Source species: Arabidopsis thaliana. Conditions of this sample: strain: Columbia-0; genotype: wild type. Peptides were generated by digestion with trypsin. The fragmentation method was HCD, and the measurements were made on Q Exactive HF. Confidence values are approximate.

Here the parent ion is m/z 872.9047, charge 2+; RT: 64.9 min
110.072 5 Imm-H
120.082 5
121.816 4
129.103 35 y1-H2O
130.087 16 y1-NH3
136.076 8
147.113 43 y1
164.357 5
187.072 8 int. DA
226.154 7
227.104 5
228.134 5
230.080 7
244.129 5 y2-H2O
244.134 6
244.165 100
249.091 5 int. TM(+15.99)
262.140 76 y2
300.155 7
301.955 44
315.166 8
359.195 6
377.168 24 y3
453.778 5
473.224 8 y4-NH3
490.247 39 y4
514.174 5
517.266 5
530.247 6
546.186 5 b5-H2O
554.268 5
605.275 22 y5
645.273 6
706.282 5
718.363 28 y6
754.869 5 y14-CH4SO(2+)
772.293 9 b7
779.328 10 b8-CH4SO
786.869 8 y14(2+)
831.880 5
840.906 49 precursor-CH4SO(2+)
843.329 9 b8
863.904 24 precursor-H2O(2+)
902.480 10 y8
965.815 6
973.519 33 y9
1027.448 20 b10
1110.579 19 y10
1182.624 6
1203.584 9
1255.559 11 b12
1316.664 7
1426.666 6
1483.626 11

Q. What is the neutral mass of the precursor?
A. It is 1743.795 Da, since (m/z − 1.00728) × 2 gives that value.

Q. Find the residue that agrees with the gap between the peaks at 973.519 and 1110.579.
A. The interval measures 137.060 and matches histidine (H), residue mass 137.059.

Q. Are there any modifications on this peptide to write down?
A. Yes, it carries oxidation on M3.

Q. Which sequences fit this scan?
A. ATM(+15.99)EDAHAAILDLDDK
Posterior probability: 0.99

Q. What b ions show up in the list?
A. b7, b8, b10 and b12.

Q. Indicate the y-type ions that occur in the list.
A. y1, y2, y3, y4, y5, y6, y8, y9, y10 and y14.

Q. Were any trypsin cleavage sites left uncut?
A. Count: 0.

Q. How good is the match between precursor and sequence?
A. The deviation from the calculated m/z of 872.9065 is -2.1 ppm.